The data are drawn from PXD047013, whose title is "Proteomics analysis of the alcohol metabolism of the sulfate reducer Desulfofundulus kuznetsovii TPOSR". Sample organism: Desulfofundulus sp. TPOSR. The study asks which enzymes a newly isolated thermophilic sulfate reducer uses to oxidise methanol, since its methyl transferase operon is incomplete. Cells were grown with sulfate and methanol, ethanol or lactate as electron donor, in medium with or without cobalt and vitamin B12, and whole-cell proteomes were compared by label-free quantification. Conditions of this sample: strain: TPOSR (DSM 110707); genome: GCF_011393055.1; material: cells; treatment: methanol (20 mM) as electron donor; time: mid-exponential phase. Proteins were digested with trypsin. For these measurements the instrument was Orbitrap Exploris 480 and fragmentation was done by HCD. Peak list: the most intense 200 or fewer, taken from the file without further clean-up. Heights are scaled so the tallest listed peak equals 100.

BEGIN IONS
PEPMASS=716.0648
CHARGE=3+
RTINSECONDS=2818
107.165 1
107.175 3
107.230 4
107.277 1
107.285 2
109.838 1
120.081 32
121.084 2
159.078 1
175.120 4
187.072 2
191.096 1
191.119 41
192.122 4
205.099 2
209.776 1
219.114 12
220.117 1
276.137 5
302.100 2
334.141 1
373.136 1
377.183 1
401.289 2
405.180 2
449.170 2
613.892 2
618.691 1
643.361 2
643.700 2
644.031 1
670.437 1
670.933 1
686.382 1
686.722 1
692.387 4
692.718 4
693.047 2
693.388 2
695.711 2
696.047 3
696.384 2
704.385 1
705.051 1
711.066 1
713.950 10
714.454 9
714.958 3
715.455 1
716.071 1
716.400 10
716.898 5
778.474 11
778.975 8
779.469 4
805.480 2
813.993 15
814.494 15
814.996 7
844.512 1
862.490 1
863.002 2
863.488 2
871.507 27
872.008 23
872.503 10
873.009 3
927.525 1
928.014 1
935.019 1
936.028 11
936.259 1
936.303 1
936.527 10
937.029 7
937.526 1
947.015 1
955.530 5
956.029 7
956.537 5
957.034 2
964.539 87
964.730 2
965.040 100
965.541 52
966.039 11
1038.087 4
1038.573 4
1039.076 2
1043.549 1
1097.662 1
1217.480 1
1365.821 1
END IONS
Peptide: AFGEDAESLLLRWKELIR, 0.99
Mods: none; Formula: C98H156N26O28; Monoisotopic mass: 2145.1582 Da; Mass error: +6.7 ppm; Intensity explained: 89%; Backbone bonds with an ion: 12 of 17; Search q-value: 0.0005; Source protein: Methionine synthase II (Cobalamin-independent) (SAMN02745219_00626, A0A1M6CC59); Precursor neutral mass: 2145.173 Da; Stretches of unproven order: L10-R12, W13-E15
What each peak is:
m/z 120.081: imm F
m/z 121.084: imm F M+1
m/z 159.078: int(GE-CO)
m/z 175.120: y1+
m/z 187.072: int(GE)
m/z 191.119: a2+
m/z 192.122: a2+ M+1
m/z 205.099: int(FG)
m/z 219.114: b2+
m/z 220.117: b2+ M+1
m/z 276.137: b3+
m/z 302.100: int(GED)
m/z 334.141: int(FGE)
m/z 373.136: int(GEDA)
m/z 377.183: a4+
m/z 401.289: y3+
m/z 405.180: b4+
m/z 449.170: int(FGED)
m/z 613.892: y9++
m/z 643.361: y16+++
m/z 643.700: y16+++ M+1
m/z 644.031: y16+++ M+2
m/z 670.437: y10++
m/z 670.933: y10++ M+1
m/z 692.387: y17+++
m/z 692.718: y17+++ M+1
m/z 693.047: y17+++ M+2
m/z 693.388: y17+++ M+3
m/z 713.950: y11++
m/z 714.454: y11++ M+1
m/z 714.958: y11++ M+2
m/z 715.455: y11++ M+3
m/z 778.474: y12++
m/z 778.975: y12++ M+1
m/z 805.480: y13-NH3++
m/z 813.993: y13++
m/z 814.494: y13++ M+1
m/z 814.996: y13++ M+2
m/z 844.512: y6+
m/z 863.002: y14-NH3++
m/z 871.507: y14++
m/z 872.008: y14++ M+1
m/z 872.503: y14++ M+2
m/z 873.009: y14++ M+3
m/z 927.525: y15-NH3++
m/z 936.028: y15++
m/z 936.527: y15++ M+1
m/z 937.029: y15++ M+2
m/z 937.526: y15++ M+3
m/z 955.530: y16-H2O++
m/z 956.029: y16-NH3++
m/z 956.537: y16-NH3++ M+1
m/z 957.034: y16-NH3++ M+2
m/z 964.539: y16++
m/z 965.040: y16++ M+1
m/z 965.541: y16++ M+2
m/z 966.039: y16++ M+3